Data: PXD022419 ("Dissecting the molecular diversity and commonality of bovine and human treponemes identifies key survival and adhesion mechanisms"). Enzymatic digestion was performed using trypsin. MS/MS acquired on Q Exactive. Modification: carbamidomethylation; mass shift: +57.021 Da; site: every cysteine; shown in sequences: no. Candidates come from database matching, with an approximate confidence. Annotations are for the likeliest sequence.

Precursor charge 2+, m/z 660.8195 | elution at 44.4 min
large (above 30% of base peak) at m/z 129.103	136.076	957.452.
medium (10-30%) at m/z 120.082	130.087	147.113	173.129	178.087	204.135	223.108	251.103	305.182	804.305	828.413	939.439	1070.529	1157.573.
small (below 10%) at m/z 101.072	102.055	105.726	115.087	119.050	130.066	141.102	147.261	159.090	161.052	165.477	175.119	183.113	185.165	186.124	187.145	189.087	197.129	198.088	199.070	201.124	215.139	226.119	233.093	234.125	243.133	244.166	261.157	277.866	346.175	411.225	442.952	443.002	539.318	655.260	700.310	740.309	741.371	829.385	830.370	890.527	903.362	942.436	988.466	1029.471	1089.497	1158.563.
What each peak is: 147.113 y1+ | 204.135 y2+ | 305.182 y3+ | 741.371 y7+ | 828.413 y8+ | 957.452 y9+ | 1070.529 y10+ | 1157.573 y11+ | 251.103 b2+ | 804.305 b7+ | 903.362 b8+ | 129.103 y1-H2O+ | 130.087 y1-NH3+ | 186.124 y2-H2O+ | 939.439 y9-H2O+ | 233.093 b2-H2O+ | 346.175 b3-H2O+ | 223.108 a2+ | 173.129 int SI-CO | 183.113 int SI-H2O | 187.145 int LT-CO | 197.129 int LT-H2O | 201.124 int SI | 215.139 int LT | 243.133 int IE | 102.055 imm E | 136.076 imm Y
Candidate peptides:
1. YSIESSDVLTGK with a sodium ion in place of a proton (+21.982 Da) (unlocalised): 90%
Protein match: phosphoserine phosphatase (FUT82_00625, A0A0B7GUH7) | Location: 222-233